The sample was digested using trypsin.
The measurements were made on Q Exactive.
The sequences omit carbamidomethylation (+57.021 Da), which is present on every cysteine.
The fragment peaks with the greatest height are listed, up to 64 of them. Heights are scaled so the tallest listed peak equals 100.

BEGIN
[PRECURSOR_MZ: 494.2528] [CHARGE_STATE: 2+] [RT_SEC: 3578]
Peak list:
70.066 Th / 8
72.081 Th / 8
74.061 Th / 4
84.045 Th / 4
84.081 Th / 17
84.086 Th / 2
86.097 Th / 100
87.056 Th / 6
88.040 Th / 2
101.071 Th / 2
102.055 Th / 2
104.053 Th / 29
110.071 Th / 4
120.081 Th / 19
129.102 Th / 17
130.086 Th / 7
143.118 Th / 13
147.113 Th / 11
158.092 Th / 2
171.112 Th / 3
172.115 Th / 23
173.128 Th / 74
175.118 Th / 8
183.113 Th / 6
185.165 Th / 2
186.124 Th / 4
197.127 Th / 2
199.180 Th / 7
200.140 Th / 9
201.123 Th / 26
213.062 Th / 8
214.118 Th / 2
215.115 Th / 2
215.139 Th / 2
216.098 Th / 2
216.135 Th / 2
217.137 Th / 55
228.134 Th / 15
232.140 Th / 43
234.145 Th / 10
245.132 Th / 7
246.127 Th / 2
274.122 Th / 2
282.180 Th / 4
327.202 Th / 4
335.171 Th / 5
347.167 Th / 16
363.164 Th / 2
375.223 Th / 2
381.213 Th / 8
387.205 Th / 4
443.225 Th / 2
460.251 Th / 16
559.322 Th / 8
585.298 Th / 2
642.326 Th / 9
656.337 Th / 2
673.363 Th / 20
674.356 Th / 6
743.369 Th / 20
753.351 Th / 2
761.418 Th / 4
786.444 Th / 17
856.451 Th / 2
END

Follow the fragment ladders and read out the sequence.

The precursor's neutral mass is 986.491 Da, given m/z 494.2528 and charge 2+.

y series, read from the C-terminus, beginning at water plus a proton (19.018):
y1 147.113: +128.095 = K
y2 234.145: +87.032 = S
y3 381.213: +147.068 = F
y5 585.298: +204.085 = a gap, perhaps F + G
y6 642.326: +57.028 = G
y7 743.369: +101.043 = T
y8 856.451: +113.082 = L/I
From the final y ion to the whole peptide (MH+): 131.05 = M

Reading, N- to C-terminus: MLTG[gap 204.085]FSK (unresolved stretches are given as masses). L is written for L/I.

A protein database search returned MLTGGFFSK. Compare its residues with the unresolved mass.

The gap of 204.085 is GF, calculated 204.090.
The whole peptide comes to 986.490 Da, against 986.491 measured.

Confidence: 99%
What each peak is: imm. L/I 86.097; a2 217.137; imm. M 104.053; y7 743.369; imm. F 120.081; y1-H2O 129.102; imm. K-NH3 84.081; y1 147.113; y2 234.145; y6 642.326; y3 381.213; y1-NH3 130.086; b2 245.132; imm. T 74.061; y5 585.298; int. TGG 216.098; y8 856.451; int. TGGF 363.164; y2-H2O 216.135